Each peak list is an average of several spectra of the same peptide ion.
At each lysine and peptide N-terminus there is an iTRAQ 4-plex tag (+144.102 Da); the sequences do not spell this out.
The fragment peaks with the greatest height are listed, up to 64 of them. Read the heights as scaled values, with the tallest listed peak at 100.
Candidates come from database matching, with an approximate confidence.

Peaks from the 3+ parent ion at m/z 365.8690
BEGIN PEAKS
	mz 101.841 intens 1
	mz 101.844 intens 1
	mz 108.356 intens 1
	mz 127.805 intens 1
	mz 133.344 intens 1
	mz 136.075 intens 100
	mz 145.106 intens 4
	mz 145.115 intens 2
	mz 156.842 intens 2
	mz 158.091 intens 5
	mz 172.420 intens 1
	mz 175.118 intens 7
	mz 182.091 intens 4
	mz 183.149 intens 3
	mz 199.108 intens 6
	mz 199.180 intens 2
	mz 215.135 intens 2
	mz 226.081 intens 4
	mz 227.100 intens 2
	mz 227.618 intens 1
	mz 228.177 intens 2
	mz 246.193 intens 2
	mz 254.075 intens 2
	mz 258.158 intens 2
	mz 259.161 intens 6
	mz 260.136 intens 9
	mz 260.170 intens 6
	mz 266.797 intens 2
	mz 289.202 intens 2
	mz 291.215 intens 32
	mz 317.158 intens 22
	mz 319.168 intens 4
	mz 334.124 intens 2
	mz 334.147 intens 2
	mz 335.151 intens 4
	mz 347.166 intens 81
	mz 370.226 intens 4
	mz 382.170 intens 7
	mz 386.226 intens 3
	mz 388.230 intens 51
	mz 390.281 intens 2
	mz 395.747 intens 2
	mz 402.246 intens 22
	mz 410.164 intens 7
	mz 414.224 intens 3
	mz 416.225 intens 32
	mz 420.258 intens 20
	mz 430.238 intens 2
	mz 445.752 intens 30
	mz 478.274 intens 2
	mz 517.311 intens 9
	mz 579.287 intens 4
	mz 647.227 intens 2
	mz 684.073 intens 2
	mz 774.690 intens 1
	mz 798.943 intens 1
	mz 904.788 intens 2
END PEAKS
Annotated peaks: 136.075 imm(Y); 388.230 a3; 291.215 y1; 416.225 b3; 317.158 b2; 402.246 y2-H2O; 420.258 y2; 517.311 y3; 260.136 b1; 199.108 int. PE-CO; 259.161 y3(2+); 145.106 tag ion; 579.287 b4; 227.100 int. PE
Peptide: DGVYPEK - 99%
Mods: only the fixed ones | Chemical formula: C44[13C]6H78N10[15N]2O15 | Monoisotopic mass: 1094.5852 Da | Explained intensity: 59% | Bond coverage: 6 of 6 | Order not fixed by the main ion series: none

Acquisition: Source species: Arabidopsis thaliana. Precursor fragmentation: HCD.